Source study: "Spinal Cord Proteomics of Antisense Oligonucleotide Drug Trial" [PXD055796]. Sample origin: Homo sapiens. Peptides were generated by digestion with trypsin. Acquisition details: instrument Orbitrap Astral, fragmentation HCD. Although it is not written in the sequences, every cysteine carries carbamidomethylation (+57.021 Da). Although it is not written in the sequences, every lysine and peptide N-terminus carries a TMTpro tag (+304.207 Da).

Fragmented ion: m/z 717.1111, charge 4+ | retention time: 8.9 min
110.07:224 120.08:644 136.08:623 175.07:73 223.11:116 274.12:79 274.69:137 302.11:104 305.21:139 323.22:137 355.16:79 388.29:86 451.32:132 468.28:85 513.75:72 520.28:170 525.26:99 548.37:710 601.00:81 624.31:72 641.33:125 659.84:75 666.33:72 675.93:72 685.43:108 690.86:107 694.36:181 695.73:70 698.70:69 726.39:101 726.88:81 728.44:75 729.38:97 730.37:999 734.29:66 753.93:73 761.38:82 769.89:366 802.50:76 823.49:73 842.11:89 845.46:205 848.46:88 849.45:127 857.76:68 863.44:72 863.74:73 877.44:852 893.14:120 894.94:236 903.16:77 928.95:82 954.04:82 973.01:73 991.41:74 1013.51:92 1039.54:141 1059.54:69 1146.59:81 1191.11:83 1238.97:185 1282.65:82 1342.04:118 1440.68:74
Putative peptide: YFDFLSSYSAVNQGHCHPK (prob. 0.99)
Modifications: only the fixed ones | Error: -1.7 ppm | Matched intensity: 64% | Backbone bonds with an ion: 13 of 18 | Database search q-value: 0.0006 | Organism: Homo sapiens | Observed mass: 2864.415 Da | Order not fixed by the main ion series: F2-D3, L5-S6, S7-Y8, N12-Q13, G14-H15
Ion assignments: 110.07 (H immonium) | 120.08 (F immonium) | 136.08 (Y immonium) | 175.07 (int SS) | 274.69 (y2 2+) | 305.21 (intact tag) | 451.32 (y1) | 468.28 (b1) | 520.28 (y6 2+) | 548.37 (y2) | 641.33 (y8 2+) | 685.43 (y3) | 690.86 (y9 2+) | 726.39 (y10 2+) | 730.37 (b3) | 761.38 (y11-NH3 2+) | 769.89 (y11 2+) | 845.46 (y4) | 877.44 (b4) | 894.94 (y13 2+) | 1039.54 (y6) | 1059.54 (b6-H2O) | 1146.59 (b7-H2O)